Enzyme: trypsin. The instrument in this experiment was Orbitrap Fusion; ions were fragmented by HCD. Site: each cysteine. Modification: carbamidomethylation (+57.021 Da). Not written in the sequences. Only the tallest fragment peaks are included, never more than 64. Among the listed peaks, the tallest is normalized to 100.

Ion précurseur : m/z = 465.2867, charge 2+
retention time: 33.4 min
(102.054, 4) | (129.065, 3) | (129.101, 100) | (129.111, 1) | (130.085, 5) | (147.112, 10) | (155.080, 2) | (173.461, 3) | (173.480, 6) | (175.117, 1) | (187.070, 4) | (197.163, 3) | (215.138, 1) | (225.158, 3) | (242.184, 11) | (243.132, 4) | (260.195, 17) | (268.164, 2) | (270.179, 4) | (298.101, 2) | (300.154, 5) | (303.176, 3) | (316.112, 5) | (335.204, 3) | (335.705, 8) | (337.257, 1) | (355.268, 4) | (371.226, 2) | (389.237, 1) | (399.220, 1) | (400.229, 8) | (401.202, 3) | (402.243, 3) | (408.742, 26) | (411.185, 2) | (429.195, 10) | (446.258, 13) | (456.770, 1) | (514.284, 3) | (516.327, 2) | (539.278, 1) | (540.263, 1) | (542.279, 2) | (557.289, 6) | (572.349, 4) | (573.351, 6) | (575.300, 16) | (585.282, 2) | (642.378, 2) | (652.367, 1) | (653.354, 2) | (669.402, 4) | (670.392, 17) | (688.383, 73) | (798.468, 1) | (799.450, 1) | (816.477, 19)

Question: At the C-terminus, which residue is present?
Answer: Lysine, written K.

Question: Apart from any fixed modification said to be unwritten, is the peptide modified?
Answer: Modifications to report: none.

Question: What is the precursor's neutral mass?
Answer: Applying (m/z − 1.00728) × 2 yields 928.559 Da.

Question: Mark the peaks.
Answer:
147.112,y1
260.195,y2
389.237,y3
446.258,y4
575.300,y5
688.383,y6
816.477,y7
408.742,y7^2
242.184,b2
355.268,b3
129.101,y1-H2O
130.085,y1-NH3
371.226,y3-H2O
557.289,y5-H2O
798.468,y7-H2O
799.450,y7-NH3
400.229,y7-NH3^2
225.158,b2-NH3
337.257,b3-H2O
652.367,b6-H2O
456.770,p-NH3^2
187.070,int(EG)
215.138,int(LE-CO)
243.132,int(LE)
298.101,int(EGE-H2O)
300.154,int(LEG)
316.112,int(EGE)
429.195,int(LEGE)
102.054,imm E

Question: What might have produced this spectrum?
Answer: IKLEGELK, 99%
Further peaks fit a co-eluting peptide: AGEPGLVGAR (2+), giving b2 129.065, y1 175.117, y3 303.176, y4 402.243, y6 572.349, y7 669.402